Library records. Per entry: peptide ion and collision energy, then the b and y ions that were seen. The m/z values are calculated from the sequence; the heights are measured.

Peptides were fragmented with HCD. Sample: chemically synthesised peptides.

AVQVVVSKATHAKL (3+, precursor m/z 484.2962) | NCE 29
132.102 3 y1
171.113 58 b2
260.197 20 y2
299.171 35 b3
320.692 2 y6++
331.234 10 y3
384.740 4 y7++
398.240 7 b4
428.256 19 y8++
468.293 7 y4
477.790 34 y9++
497.308 3 b5
527.324 56 y10++
569.341 7 y5
576.859 69 y11++
640.378 12 y6
640.888 100 y12++
690.422 7 y13++
768.473 6 y7
855.505 23 y8
954.573 18 y9
1053.641 13 y10

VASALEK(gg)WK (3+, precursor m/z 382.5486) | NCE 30
147.113 24 y1
171.113 59 b2
258.145 20 b3
288.169 7 y3++
329.182 10 b4
333.192 77 y2
409.232 13 y5++
442.266 5 b5
444.751 2 y6++
575.330 90 y3
704.373 100 y4
817.457 65 y5
888.494 28 y6
975.526 6 y7

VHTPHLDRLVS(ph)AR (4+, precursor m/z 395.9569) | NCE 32
175.119 100 y1
237.135 88 b2
246.156 62 y2
286.651 25 b5++
319.507 17 b8+++
338.182 43 b3
415.215 23 y10+++
494.584 13 y12+++
505.263 12 y8++

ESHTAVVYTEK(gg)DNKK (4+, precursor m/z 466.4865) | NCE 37
147.113 54 y1
217.082 6 b2
275.208 21 y2
354.141 25 b3
373.711 14 y5++
389.251 58 y3
438.233 19 y6++
444.217 5 b8++
455.188 47 b4
488.757 100 y7++
504.278 59 y4
526.226 92 b5
570.288 79 y8++
619.822 13 y9++
625.294 84 b6
724.362 12 b7
746.416 77 y5
875.458 75 y6
976.506 93 y7
1139.569 13 y8

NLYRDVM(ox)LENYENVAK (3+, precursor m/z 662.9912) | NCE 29
147.113 20 y1
218.150 27 y2
228.134 32 b2
317.218 8 y3
331.666 2 b5++
381.201 8 b6++
391.198 5 b3
431.261 20 y4
454.718 32 b7++
511.260 5 b8++
560.304 32 y5
575.782 2 b9++
613.790 5 y10++
662.326 18 b5
714.335 8 b11++
723.367 38 y6
761.394 35 b6
798.888 12 y13++
837.410 100 y7
880.420 85 y14++
885.412 5 b14++
908.429 58 b7
936.962 10 y15++
966.453 43 y8
1021.514 15 b8
1079.537 22 y9
1150.556 10 b9
1264.599 5 b10